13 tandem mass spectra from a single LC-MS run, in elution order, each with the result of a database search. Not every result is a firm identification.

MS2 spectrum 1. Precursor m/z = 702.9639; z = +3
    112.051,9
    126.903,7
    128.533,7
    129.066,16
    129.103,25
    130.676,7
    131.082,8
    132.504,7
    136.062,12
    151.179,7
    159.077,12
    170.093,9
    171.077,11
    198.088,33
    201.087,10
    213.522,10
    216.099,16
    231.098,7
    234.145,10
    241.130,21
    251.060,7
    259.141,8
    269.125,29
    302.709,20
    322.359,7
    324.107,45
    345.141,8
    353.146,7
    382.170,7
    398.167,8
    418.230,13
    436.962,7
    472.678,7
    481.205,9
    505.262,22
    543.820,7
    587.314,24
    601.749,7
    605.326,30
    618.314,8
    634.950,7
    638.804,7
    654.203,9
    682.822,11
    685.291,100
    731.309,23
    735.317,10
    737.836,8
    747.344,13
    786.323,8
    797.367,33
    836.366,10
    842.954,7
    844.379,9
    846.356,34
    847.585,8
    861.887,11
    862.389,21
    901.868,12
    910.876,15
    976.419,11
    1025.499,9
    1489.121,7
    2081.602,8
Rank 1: AGSAET(ph)ESATKASTDN(deam)SPSSK
Assignment confidence: 90%
PTMs: phosphorylation on T6 and deamidation on N16; Species: Homo sapiens; Neutral mass: 2105.870 Da
Fragment matches: 129.066 b2; 129.103 y1-18; 198.088 b3-18; 216.099 b3; 234.145 y2; 269.125 b4-18; 345.141 GSAE internal; 398.167 b5-18; 418.230 y4; 505.262 y5; 638.804 y13-18(2+); 735.317 y7; 786.323 b9-98; 797.367 y16-98(2+); 836.366 y8; 846.356 y16(2+); 861.887 y17-98(2+); 862.389 y17-98(2+)+i; 901.868 y17-18(2+); 910.876 y17(2+); 976.419 y10-18

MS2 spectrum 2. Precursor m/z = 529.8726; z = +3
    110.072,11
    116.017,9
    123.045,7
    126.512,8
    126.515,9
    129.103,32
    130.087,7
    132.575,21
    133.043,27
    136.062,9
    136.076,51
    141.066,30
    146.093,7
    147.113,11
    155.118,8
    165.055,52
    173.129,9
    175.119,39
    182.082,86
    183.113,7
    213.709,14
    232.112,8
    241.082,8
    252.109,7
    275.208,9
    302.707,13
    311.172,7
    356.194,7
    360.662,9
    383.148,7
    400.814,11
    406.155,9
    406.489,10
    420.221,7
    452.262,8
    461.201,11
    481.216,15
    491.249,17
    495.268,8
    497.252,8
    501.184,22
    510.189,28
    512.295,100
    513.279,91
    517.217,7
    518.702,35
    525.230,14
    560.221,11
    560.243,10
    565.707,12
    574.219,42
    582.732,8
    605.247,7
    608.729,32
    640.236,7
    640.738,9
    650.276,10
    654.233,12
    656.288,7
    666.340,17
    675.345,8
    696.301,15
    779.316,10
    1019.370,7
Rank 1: NHRES(ph)NSNQC(cam)VY
Assignment confidence: 85%
Other possibilities: NHRESNS(ph)NQC(cam)VY (prob. 15%)
The site of the modification is ambiguous.
PTMs: phosphorylation on S5 and carbamidomethylation on C10; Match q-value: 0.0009; Species: Homo sapiens; Neutral mass: 1586.596 Da
Fragment matches, taking the likeliest candidate: 110.072 immonium H; 133.043 immonium C(cam); 136.076 immonium Y; 182.082 y1; 252.109 b2; 360.662 b6-98(2+); 461.201 b8-98(2+); 501.184 b8-18(2+); 510.189 b8(2+); 525.230 b9-98(2+); 565.707 b9-17(2+); 574.219 b9(2+); 605.247 b10-98(2+); 654.233 b10(2+); 1019.370 b8

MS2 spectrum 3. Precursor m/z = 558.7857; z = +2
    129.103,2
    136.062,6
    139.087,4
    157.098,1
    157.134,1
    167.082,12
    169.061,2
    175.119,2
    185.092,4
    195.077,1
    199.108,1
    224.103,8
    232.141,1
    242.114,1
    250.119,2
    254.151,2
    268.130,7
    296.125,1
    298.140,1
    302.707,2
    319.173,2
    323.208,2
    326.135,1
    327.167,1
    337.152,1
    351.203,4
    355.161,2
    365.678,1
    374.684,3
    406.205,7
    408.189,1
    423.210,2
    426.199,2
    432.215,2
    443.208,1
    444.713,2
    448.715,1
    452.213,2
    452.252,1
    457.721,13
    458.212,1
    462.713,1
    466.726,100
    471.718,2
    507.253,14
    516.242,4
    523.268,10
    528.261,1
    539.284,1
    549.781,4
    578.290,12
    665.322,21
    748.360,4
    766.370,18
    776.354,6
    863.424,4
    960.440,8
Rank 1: AIS(-h2o)PTSATSSGR
Assignment confidence: 90%
PTMs: dehydration on S3; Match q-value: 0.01; Species: Homo sapiens; Neutral mass: 1115.557 Da
Fragment matches: 139.087 S(-h2o)P-28 internal; 157.134 a2; 167.082 S(-h2o)P internal; 175.119 y1; 199.108 PT internal; 232.141 y2; 250.119 S(-h2o)PT-18 internal; 254.151 b3; 268.130 S(-h2o)PT internal; 319.173 y3; 323.208 a4; 351.203 b4; 355.161 S(-h2o)PTS internal; 374.684 y8-18(2+); 406.205 y4; 423.210 y9-18(2+); 432.215 y9(2+); 452.252 b5; 457.721 y10-18(2+); 458.212 y10-17(2+); 466.726 y10(2+); 507.253 y5; 523.268 y11(2+); 539.284 b6; 549.781 p-18(2+); 578.290 y6; 665.322 y7; 748.360 y8-18; 766.370 y8; 863.424 y9

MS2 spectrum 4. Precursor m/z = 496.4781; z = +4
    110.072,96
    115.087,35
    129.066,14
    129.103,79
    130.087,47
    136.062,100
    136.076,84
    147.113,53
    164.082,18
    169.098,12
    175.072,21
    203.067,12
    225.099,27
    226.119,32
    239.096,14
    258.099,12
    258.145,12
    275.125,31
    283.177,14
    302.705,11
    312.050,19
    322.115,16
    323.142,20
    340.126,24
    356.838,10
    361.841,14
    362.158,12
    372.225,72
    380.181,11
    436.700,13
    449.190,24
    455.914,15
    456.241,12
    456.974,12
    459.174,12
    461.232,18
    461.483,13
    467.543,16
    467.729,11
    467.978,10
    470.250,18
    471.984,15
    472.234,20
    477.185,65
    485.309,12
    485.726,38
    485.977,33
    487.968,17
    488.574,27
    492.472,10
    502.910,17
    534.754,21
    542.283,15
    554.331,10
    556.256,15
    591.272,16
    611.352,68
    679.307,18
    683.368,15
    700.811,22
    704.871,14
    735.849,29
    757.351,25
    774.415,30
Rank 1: DSHHPARTAHYGS(ph)LPQK with an M+1 precursor
Assignment confidence: 90%
PTMs: phosphorylation on S13; Species: Homo sapiens; Neutral mass: 1981.883 Da (M+1 peak)
Fragment matches: 110.072 immonium H; 129.103 y1-18; 130.087 y1-17; 136.076 immonium Y; 147.113 y1; 169.098 PA internal; 175.072 a2; 203.067 b2; 225.099 SH internal; 226.119 PQ internal; 239.096 b4(2+); 258.145 y2-17; 275.125 HH internal; 322.115 b3-18; 323.142 b6(2+); 340.126 b3; 362.158 SHH internal; 372.225 y3; 436.700 y7(2+); 449.190 a4; 456.241 y8-98(2+); 459.174 b4-18; 477.185 b4; 485.309 y4; 542.283 y10-98(2+); 554.331 y5-98; 591.272 y10(2+); 611.352 y6-98; 774.415 y7-98

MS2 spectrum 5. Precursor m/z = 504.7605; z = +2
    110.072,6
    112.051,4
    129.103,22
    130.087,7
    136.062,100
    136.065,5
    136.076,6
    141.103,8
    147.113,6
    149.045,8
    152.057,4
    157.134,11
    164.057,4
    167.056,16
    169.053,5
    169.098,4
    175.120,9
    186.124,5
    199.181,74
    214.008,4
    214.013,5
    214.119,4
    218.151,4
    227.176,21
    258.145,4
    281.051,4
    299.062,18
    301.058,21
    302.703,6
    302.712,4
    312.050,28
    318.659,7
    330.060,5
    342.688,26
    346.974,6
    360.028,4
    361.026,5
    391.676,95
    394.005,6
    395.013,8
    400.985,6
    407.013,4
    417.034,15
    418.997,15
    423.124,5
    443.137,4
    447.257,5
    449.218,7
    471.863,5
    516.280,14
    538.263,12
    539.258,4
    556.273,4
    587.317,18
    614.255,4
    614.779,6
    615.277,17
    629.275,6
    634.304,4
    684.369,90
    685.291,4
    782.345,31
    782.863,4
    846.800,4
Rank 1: IIPAS(ph)TGAAK
Assignment confidence: 95%
PTMs: phosphorylation on S5; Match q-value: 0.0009; Neutral mass: 1007.506 Da
Fragment matches: 129.103 y1-18; 130.087 y1-17; 141.103 PA-28 internal; 147.113 y1; 169.098 PA internal; 199.181 a2; 218.151 y2; 227.176 b2; 342.688 y8-98(2+); 391.676 y8(2+); 447.257 y5; 516.280 y6-98; 587.317 y7-98; 614.255 y6; 684.369 y8-98; 685.291 y7; 782.345 y8

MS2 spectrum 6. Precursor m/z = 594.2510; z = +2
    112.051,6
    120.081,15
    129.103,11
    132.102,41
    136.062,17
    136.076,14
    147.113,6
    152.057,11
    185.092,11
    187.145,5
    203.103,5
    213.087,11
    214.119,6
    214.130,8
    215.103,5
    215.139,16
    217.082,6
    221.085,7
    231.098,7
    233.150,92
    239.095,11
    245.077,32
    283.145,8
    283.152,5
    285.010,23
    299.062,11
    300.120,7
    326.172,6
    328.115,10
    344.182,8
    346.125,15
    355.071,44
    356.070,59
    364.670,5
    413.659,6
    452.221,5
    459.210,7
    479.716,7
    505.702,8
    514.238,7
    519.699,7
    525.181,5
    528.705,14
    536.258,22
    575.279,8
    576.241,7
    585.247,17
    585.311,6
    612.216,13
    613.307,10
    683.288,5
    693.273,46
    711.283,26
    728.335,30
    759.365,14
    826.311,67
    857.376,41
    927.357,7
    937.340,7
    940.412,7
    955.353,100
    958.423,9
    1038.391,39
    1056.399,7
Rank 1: RGS(ph)SGSVDETL
Assignment confidence: 70%
Other possibilities: RGSS(ph)GSVDETL (prob. 25%)
The site of the modification is ambiguous.
Species: Homo sapiens; Neutral mass: 1186.487 Da
Fragment matches, taking the likeliest candidate: 132.102 y1; 203.103 ET-28 internal; 213.087 ET-18 internal; 214.130 b2; 215.103 VD internal; 215.139 y2-18; 217.082 DE-28 internal; 231.098 ET internal; 233.150 y2; 245.077 DE internal; 283.152 b3-98; 328.115 DET-18 internal; 344.182 y3-18; 346.125 DET internal; 364.670 b8-98(2+); 413.659 b8(2+); 459.210 y4-18; 479.716 b10-98(2+); 514.238 b6-98; 519.699 b10-18(2+); 525.181 b5; 528.705 b10(2+); 585.247 p-18(2+); 612.216 b6; 613.307 b7-98; 683.288 a7; 693.273 b7-18; 711.283 b7; 728.335 b8-98; 826.311 b8; 857.376 b9-98; 927.357 a9; 937.340 b9-18; 955.353 b9; 958.423 b10-98; 1038.391 b10-18; 1056.399 b10

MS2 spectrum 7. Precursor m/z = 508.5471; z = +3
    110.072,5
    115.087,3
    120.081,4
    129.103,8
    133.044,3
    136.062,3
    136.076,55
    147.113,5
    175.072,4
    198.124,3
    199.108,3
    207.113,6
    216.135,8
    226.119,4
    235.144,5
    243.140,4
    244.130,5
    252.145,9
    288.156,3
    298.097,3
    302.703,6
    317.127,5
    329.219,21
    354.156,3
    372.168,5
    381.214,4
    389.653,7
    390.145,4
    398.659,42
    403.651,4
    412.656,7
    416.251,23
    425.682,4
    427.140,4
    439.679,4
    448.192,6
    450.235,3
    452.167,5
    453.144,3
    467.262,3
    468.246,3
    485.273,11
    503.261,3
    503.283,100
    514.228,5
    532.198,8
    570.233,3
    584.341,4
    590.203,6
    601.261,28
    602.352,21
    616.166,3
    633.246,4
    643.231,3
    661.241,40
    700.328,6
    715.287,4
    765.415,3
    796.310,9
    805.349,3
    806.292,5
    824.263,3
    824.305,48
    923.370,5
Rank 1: SFHC(cam)EYVSSLS(ph)K
Assignment confidence: 95%
PTMs: carbamidomethylation on C4 and phosphorylation on S11; Species: Homo sapiens; Neutral mass: 1522.619 Da
Fragment matches: 110.072 immonium H; 120.081 immonium F; 129.103 y1-18; 133.044 immonium C(cam); 136.076 immonium Y; 147.113 y1; 175.072 SS internal; 207.113 a2; 216.135 y2-98; 252.145 y5-98(2+); 288.156 SSL internal; 298.097 HC(cam) internal; 329.219 y3-98; 354.156 b3-18; 372.168 b3; 403.651 b6-18(2+); 412.656 b6(2+); 416.251 y4-98; 427.140 HC(cam)E internal; 453.144 C(cam)EY internal; 503.283 y5-98; 514.228 y4; 532.198 b4; 590.203 HC(cam)EY internal; 601.261 y5; 602.352 y6-98; 633.246 a5; 643.231 b5-18; 661.241 b5; 700.328 y6; 765.415 y7-98; 796.310 a6; 806.292 b6-18; 824.305 b6; 923.370 b7

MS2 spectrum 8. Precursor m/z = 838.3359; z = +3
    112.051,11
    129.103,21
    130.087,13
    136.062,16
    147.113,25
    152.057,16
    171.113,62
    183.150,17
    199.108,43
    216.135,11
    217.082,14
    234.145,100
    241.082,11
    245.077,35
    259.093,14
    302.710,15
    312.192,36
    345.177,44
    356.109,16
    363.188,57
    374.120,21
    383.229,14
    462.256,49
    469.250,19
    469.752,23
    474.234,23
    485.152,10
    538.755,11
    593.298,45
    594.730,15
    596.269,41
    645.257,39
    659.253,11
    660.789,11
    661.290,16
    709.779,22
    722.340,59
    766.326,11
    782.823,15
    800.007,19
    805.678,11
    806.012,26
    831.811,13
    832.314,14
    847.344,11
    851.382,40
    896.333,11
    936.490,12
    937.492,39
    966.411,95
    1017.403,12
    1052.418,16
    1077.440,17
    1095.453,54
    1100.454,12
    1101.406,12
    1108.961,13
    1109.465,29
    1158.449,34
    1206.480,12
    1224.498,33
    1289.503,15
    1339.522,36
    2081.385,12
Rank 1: TPLATHQS(ph)EEDEEDEEMVESK
Assignment confidence: 90%
Other possibilities: TPLAT(ph)HQSEEDEEDEEMVESK (prob. 10%)
The site of the modification is ambiguous.
PTMs: phosphorylation on S8; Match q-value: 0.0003; Species: Homo sapiens; Neutral mass: 2511.986 Da
Fragment matches, taking the likeliest candidate: 129.103 y1-18; 130.087 y1-17; 147.113 y1; 171.113 a2; 199.108 b2; 216.135 y2-18; 217.082 ES internal; 234.145 y2; 241.082 EE-18 internal; 245.077 ED internal; 259.093 EE internal; 312.192 b3; 345.177 y3-18; 356.109 EED-18 internal; 363.188 y3; 374.120 EED internal; 383.229 b4; 462.256 y4; 474.234 b9-98(2+); 538.755 b10-98(2+); 593.298 y5; 596.269 b11-98(2+); 645.257 b11(2+); 660.789 b12-98(2+); 661.290 b12-98(2+)+i; 709.779 b12(2+); 722.340 y6; 782.823 b14-98(2+); 805.678 p-98(3+); 806.012 p-98(3+)+i; 831.811 b14(2+); 832.314 b14(2+)+i; 847.344 b15-98(2+); 851.382 y7; 896.333 b15(2+); 966.411 y8; 1052.418 y18-98(2+); 1077.440 y9-18; 1095.453 y9; 1101.406 y18(2+); 1108.961 y19-98(2+); 1109.465 y19-98(2+)+i; 1206.480 y20(2+); 1224.498 y10; 1289.503 b11; 1339.522 y11

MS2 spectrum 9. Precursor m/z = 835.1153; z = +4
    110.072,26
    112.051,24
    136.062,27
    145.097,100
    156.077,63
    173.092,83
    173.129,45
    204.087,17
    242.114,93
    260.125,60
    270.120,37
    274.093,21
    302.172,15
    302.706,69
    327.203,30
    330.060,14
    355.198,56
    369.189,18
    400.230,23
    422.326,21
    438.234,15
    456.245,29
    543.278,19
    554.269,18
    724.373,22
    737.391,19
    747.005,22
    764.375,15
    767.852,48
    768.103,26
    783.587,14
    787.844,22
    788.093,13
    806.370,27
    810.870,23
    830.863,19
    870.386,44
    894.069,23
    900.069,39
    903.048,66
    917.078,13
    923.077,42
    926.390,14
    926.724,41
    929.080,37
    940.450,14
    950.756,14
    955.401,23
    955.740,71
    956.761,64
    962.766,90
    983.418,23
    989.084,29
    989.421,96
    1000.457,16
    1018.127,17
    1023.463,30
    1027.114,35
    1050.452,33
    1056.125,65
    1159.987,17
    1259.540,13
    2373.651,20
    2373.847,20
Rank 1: TASLTSASS(ph)VDGSRPQAC(cam)THSESSEGLGQVNH
Assignment confidence: 25%
Other possibilities: TASLTSAS(ph)SVDGSRPQAC(cam)THSESSEGLGQVNH (prob. 15%); TASLTSASSVDGS(ph)RPQAC(cam)THSESSEGLGQVNH (prob. 15%); TASLTSASSVDGSRPQAC(cam)THS(ph)ESSEGLGQVNH (prob. 10%)
The site of the modification is ambiguous.
Neutral mass: 3336.432 Da
Fragment matches, taking the likeliest candidate: 110.072 immonium H; 145.097 a2; 156.077 y1; 173.092 b2; 242.114 b3-18; 260.125 b3; 270.120 y2; 302.172 SLT internal; 355.198 b4-18; 369.189 y3; 456.245 b5-18; 543.278 b6-18; 554.269 y5; 724.373 y7; 764.375 b16-98(2+); 830.863 p-17(4+); 926.390 y26(3+); 926.724 y26(3+)+i; 940.450 y9; 955.401 y27(3+); 955.740 y27(3+)+i; 989.084 y28(3+); 989.421 y28(3+)+i

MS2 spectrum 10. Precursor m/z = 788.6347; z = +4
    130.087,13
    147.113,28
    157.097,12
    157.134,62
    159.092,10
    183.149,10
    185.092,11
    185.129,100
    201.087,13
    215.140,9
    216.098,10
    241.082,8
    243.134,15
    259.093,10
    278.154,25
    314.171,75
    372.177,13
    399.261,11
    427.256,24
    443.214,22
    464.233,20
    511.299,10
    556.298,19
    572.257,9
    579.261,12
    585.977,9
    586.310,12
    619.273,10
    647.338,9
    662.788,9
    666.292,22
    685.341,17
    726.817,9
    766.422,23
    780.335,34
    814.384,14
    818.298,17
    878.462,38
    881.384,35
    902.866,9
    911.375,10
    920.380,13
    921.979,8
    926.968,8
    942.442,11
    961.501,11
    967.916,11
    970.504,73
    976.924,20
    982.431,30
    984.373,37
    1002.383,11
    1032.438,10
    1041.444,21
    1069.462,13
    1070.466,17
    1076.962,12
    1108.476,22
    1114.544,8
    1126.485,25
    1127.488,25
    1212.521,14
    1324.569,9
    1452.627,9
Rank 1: T(ph)PSPPEEPSPLPSPTASPNHTLAPASPAPAR
Assignment confidence: 30%
Other possibilities: TPS(ph)PPEEPSPLPSPTASPNHTLAPASPAPAR (prob. 30%)
The site of the modification is ambiguous.
Neutral mass: 3150.510 Da
Fragment matches, taking the likeliest candidate: 511.299 y5; 585.977 y18(3+); 586.310 y12-17(2+); 647.338 y20(3+); 766.422 y8; 818.298 b7; 878.462 y18(2+); 921.979 y19(2+); 961.501 y20-18(2+); 970.504 y20(2+); 984.373 b9-18; 1002.383 b9; 1114.544 b11-98; 1212.521 b11

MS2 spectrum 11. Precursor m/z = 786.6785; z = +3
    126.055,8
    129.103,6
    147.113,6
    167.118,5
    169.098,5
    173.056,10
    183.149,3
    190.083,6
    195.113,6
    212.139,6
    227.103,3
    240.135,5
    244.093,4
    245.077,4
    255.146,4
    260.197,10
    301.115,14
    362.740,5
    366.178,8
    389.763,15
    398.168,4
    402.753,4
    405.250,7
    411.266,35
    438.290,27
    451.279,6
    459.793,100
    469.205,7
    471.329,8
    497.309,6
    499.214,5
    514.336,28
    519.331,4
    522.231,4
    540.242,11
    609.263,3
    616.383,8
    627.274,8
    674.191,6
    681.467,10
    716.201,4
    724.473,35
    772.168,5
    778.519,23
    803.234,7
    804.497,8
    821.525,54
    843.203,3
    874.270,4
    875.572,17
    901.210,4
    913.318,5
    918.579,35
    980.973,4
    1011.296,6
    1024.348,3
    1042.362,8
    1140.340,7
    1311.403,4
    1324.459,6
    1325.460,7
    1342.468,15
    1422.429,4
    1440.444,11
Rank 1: GDQPAASGDS(ph)DDDEPPPLPRLK with an M+1 precursor
Assignment confidence: 65%
Other possibilities: GDQPAAS(ph)GDSDDDEPPPLPRLK with an M+1 precursor (prob. 20%)
The site of the modification is ambiguous.
Species: Homo sapiens; Neutral mass: 2357.014 Da (M+1 peak)
Fragment matches, taking the likeliest candidate: 129.103 y1-18; 147.113 y1; 173.056 b2; 260.197 y2; 301.115 b3; 398.168 b4; 469.205 b5; 522.231 b6-18; 540.242 b6; 609.263 b7-18; 627.274 b7; 1311.403 b13; 1342.468 b14-98; 1422.429 b14-18; 1440.444 b14

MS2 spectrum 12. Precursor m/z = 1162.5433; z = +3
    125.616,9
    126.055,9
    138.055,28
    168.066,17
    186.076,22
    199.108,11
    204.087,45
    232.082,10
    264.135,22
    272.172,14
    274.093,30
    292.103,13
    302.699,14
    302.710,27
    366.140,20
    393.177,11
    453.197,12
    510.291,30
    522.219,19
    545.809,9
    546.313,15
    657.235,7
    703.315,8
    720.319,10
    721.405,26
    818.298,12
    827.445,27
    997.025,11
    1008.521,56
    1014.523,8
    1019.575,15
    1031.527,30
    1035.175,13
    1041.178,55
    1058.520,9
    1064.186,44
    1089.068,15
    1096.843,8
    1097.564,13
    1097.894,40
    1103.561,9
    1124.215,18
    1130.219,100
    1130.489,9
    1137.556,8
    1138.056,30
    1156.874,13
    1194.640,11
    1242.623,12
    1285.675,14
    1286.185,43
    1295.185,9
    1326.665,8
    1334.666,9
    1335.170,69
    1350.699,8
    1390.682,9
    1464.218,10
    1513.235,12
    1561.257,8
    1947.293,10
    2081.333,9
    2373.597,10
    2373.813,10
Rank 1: TPS(ph)PPEEPS(ph)PLPSPTASPN(deam)HTLAPASPAPARPR
Assignment confidence: 90%
PTMs: phosphorylation on S3, phosphorylation on S9 and deamidation on N19; Species: Homo sapiens; Neutral mass: 3484.608 Da
Fragment matches: 199.108 b2; 272.172 y2; 510.291 y10(2+); 545.809 y11(2+); 720.319 b7-98; 721.405 y14(2+); 818.298 b7; 827.445 y16(2+); 997.025 y20-17(2+); 1019.575 y10; 1089.068 y22-17(2+); 1097.564 y22(2+); 1156.874 p-17(3+); 1285.675 y26-98(2+); 1334.666 y26(2+); 1390.682 y27-17(2+)

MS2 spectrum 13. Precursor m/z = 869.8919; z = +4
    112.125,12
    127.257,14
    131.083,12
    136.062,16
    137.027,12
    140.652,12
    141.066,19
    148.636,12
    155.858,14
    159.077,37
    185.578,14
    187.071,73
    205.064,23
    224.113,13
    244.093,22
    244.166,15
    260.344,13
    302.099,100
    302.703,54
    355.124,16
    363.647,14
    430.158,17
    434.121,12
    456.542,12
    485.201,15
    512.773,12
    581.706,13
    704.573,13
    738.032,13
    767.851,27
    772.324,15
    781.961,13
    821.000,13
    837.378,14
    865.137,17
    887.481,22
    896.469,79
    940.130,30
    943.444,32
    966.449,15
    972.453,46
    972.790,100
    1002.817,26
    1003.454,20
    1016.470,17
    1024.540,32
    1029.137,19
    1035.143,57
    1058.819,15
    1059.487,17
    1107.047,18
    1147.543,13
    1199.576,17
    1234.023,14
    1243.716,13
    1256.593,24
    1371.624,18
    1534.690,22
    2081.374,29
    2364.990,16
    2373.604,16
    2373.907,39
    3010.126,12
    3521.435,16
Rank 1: GEDAGMSSEDDGLPRS(ph)PPEMSLLHDVGPGTTIK with an M+1 precursor
Assignment confidence: 50%
Other possibilities: GEDAGMSS(ph)EDDGLPRSPPEMSLLHDVGPGTTIK with an M+1 precursor (prob. 20%); GEDAGMS(ph)SEDDGLPRSPPEMSLLHDVGPGTTIK with an M+1 precursor (prob. 15%)
The site of the modification is ambiguous.
Species: Homo sapiens; Neutral mass: 3475.538 Da (M+1 peak)
Fragment matches, taking the likeliest candidate: 159.077 a2; 187.071 b2; 244.093 DAG internal; 302.099 b3; 355.124 b4-18; 430.158 b5; 512.773 y10(2+); 738.032 y20(3+); 865.137 p-18(4+); 887.481 y9; 896.469 y17(2+); 943.444 y26(3+); 972.453 y27(3+); 972.790 y27(3+)+i; 1024.540 y10; 1035.143 y29(3+); 1058.819 y30(3+)

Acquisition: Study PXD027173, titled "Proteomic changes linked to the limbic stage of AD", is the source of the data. Sample organism: Homo sapiens. Sample conditions: material: brain tissue, hippocampal formation; clinical group: Alzheimer's disease (Braak stage III-IV); extract: Fe(III)-IMAC phosphopeptide enrichment. The peptides come from proteins digested with trypsin. Acquired on Q Exactive HF with HCD.